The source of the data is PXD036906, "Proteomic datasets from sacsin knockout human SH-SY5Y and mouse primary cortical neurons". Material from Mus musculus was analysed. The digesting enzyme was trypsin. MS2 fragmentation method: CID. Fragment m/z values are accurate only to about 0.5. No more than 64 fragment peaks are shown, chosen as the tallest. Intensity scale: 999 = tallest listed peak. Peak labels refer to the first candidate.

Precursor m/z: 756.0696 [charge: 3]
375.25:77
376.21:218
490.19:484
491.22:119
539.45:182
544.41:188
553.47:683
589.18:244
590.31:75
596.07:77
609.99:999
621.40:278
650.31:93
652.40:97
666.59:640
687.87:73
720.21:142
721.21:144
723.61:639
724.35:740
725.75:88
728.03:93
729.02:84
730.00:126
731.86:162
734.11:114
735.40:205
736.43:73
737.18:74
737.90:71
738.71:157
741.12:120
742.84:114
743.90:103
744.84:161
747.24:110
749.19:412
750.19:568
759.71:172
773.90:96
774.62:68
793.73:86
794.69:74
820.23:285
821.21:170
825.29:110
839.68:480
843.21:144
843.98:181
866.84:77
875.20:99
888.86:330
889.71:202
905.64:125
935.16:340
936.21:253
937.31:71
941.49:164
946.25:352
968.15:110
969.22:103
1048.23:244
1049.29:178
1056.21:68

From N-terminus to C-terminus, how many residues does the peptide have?
Number of residues: 15.

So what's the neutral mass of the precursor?
It is 2265.187 Da, since (m/z − 1.00728) × 3 gives that value.

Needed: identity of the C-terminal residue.
Lysine, symbol K.

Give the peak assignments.
375.25: y4²⁺ | 376.21: y1 | 490.19: y2 | 491.22: y2 13C | 553.47: b7²⁺ | 589.18: y3 | 590.31: y3 13C | 609.99: b8²⁺ | 666.59: b9²⁺ | 720.21: b4 | 724.35: b10²⁺ | 749.19: y4 | 750.19: precursor-H2O³⁺ | 773.90: y11²⁺ | 820.23: y5 | 821.21: y5 13C | 839.68: b12²⁺ | 888.86: b13²⁺ | 935.16: y6 | 936.21: y6 13C | 946.25: b14²⁺ | 968.15: b6 | 1048.23: y7 | 1049.29: y7 13C

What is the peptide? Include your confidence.
[TMT6plex]-IDFDFTHLLDAC[Carbamidomethyl]VNK[TMT6plex] (prob. 99%)

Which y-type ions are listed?
y1, y2, y3, y4, y5, y6, y7 and y11.